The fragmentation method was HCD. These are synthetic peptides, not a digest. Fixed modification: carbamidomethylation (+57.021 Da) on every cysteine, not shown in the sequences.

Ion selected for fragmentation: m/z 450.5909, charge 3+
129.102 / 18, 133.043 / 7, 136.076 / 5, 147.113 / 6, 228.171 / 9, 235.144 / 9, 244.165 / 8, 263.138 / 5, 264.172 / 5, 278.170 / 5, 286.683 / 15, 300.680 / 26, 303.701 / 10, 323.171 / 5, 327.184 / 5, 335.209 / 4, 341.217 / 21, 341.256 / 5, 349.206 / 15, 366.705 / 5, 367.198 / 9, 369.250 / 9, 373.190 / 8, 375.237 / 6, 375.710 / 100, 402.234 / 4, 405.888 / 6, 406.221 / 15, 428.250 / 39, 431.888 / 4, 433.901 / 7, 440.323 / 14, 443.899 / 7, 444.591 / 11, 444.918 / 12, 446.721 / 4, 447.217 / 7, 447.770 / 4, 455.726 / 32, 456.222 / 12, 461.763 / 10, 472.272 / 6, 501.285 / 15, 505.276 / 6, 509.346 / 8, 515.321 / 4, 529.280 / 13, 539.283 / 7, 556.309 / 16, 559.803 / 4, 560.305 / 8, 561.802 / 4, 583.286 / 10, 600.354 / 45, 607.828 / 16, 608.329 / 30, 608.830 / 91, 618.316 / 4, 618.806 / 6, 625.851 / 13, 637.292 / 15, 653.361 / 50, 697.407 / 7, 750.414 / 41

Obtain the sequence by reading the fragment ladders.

The precursor sits at m/z 450.5909 with charge 3+, so the neutral mass is 1348.751 Da.

From the C-terminus, the y series, with water plus one proton (19.018) as its origin:
y1 147.113: +128.095 = K
y2 244.165: +97.052 = P
y3 341.217: +97.052 = P
y4 428.250: +87.033 = S
y5 556.309: +128.059 = Q
y6 653.361: +97.052 = P
y7 750.414: +97.053 = P
Last y ion to whole peptide (MH+): 599.34 = a gap, not read here

b series, read from the N-terminus, starting from a proton (1.007):
b2 228.171: +227.164 = a gap (could be K + V, in either order)
b3 341.256: +113.085 = L/I
b4 440.323: +99.067 = V
b5 600.354: +160.031 = C(+57.02)
b6 697.407: +97.053 = P

Combined: [gap 227.164]LVCPPQSPPK. These steps give only the mass of each gap. L = Leu or Ile.

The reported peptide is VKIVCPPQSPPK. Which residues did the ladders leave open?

227.164 Da is VK, whose residues add up to 227.163.
Total: 1348.754 Da calculated, 1348.751 Da from the precursor.

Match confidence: 99%
Fragment assignments:
- 147.113: y1
- 244.165: y2
- 341.217: y3
- 428.250: y4
- 556.309: y5
- 653.361: y6
- 327.184: y6++
- 750.414: y7
- 375.710: y7++
- 455.726: y8++
- 561.802: y10++
- 625.851: y11++
- 228.171: b2
- 341.256: b3
- 440.323: b4
- 600.354: b5
- 300.680: b5++
- 697.407: b6
- 349.206: b6++
- 461.763: b8++
- 505.276: b9++
- 129.102: y1-H2O
- 539.283: y5-NH3
- 366.705: y7-H2O++
- 367.198: y7-NH3++
- 446.721: y8-H2O++
- 447.217: y8-NH3++
- 444.591: p-H2O+++
- 444.918: p-NH3+++
- 323.171: int(PPQ)
- 373.190: int(IVC)
- 501.285: int(KIVC)
- 133.043: immonium C(cam)